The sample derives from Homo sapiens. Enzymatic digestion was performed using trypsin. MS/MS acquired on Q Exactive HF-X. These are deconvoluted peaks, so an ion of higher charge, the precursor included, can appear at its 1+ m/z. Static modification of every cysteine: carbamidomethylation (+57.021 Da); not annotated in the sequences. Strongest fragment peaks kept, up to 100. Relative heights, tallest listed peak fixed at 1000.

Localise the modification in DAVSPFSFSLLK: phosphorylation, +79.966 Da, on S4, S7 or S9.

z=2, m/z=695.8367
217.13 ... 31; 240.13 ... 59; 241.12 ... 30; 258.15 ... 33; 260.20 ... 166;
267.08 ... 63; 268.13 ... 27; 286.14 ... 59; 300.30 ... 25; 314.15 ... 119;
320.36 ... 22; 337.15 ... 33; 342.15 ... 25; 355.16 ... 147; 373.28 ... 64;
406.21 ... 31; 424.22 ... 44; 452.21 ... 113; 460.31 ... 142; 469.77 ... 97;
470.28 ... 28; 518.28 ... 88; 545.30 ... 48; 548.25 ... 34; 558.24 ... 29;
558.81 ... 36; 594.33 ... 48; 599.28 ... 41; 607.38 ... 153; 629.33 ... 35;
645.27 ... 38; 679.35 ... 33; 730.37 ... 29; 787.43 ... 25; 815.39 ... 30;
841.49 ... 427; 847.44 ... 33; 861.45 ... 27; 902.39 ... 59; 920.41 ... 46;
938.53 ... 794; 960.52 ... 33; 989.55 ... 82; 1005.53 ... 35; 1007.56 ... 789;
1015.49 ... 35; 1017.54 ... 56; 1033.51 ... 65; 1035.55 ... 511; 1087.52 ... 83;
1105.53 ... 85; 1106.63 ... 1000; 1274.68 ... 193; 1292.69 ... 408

With the modification at S4, the peptide reads DAVS[Phospho]PFSFSLLK. What is seen for y8(2+) at 469.77, y7 at 841.49 and y8 at 938.53 fits S4 and does not fit S7. y5 at 607.38, y7 at 841.49 and y8 at 938.53 can be explained by S4 but not by S9.

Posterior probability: 0.99
Peak identities: 258.15 = a3, 260.20 = y2, 267.08 = int. VS[Phospho], 268.13 = b3-H2O, 286.14 = b3, 355.16 = b4-H3PO4, 373.28 = y3, 452.21 = b5-H3PO4, 460.31 = y4, 469.77 = y8(2+), 599.28 = b6-H3PO4, 607.38 = y5, 679.35 = int. PFSFSL, 841.49 = y7, 920.41 = b9-H3PO4, 938.53 = y8, 1007.56 = y9-H3PO4, 1033.51 = b10-H3PO4, 1087.52 = y9-H2O, 1105.53 = y9, 1106.63 = y10-H3PO4